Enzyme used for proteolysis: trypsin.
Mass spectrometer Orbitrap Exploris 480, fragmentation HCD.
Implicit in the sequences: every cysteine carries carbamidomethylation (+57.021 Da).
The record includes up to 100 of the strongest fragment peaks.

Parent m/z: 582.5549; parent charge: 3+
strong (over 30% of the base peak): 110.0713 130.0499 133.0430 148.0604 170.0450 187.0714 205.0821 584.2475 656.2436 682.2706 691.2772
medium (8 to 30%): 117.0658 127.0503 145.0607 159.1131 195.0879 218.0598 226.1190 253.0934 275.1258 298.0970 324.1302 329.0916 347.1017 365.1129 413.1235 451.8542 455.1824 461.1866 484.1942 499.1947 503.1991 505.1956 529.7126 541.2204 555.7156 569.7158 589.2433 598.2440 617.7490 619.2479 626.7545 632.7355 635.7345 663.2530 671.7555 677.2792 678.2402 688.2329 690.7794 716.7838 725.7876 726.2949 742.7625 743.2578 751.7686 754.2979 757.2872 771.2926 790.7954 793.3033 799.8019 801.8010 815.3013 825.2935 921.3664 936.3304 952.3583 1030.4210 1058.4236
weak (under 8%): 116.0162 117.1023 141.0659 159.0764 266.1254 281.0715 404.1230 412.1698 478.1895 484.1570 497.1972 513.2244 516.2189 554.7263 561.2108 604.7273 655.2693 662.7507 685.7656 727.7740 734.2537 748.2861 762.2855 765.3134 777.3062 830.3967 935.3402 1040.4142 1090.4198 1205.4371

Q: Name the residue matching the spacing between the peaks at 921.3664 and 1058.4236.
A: Gap: 137.0572 | Match: histidine (H) | Residue mass: 137.0589

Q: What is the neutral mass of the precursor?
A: Applying (m/z − 1.00728) × 3 yields 1744.643 Da.

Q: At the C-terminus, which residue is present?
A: E, that is, glutamate.

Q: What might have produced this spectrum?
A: GSVCHDHQHHGECGE
Match probability: 0.99

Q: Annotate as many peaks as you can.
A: y1 (148.0604), y2 (205.0821), y3 (365.1129), y6 (688.2329), y7 (825.2935), y9 (1090.4198), y10 (1205.4371), y11^2 (671.7555), y12^2 (751.7686), b2 (145.0607), b5 (541.2204), b6 (656.2436), b7 (793.3033), b8 (921.3664), b8^2 (461.1866), b9 (1058.4236), b9^2 (529.7126), b10^2 (598.2440), b11^2 (626.7545), b12^2 (691.2772), b13^2 (771.2926), b14^2 (799.8019), y1-H2O (130.0499), y2-H2O (187.0714), y3-H2O (347.1017), y8-H2O (935.3402), y8-NH3 (936.3304), y11-H2O^2 (662.7507), y12-H2O^2 (742.7625), y12-NH3^2 (743.2578), b2-H2O (127.0503), b3-H2O (226.1190), b9-H2O (1040.4142), b10-H2O^2 (589.2433), b11-H2O^2 (617.7490), b12-H2O^2 (682.2706), b13-H2O^2 (762.2855), b14-H2O^2 (790.7954), a2 (117.0658), a5 (513.2244), a7 (765.3134), a9 (1030.4210), HG internal (195.0879), CG internal (218.0598), HD internal (253.0934), HQ internal (266.1254), HH internal (275.1258), CH internal (298.0970), HGE internal (324.1302), GECG internal (404.1230), CHD internal (413.1235), SVCH internal (484.1942), imm(H) (110.0713), imm(C(cam)) (133.0430), y11-H2O^2 isotope (663.2530)